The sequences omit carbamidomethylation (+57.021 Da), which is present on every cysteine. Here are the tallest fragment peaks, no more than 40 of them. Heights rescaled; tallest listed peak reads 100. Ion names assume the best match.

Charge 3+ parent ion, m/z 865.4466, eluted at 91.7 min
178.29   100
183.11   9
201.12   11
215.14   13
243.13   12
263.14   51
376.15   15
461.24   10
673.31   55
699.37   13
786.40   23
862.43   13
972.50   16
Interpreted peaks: 201.12 -> y_2-17, 215.14 -> a_2, 243.13 -> b_2, 376.15 -> internal PDY, 461.24 -> y_4, 673.31 -> y_6, 699.37 -> internal PDYLPL, 786.40 -> y_7, 972.50 -> y_9
Putative peptide: ELPDYLPLYLEYLSVLPDDQAK, 0.60 / something unlisted, 0.40

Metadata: The sample was prepared from Escherichia coli. Sample details: run type: fraction series; strain: K12; material: affinity pull-down eluate from cell lysate; genotype: SPA-tagged nusG; treatment: anti-FLAG pull-down, bait NusG; extract: sulfo-SDA crosslinked tryptic peptides, peptide size exclusion fraction; fraction: SEC fraction 06. The digesting enzyme was trypsin. The instrument used was Orbitrap Fusion Lumos.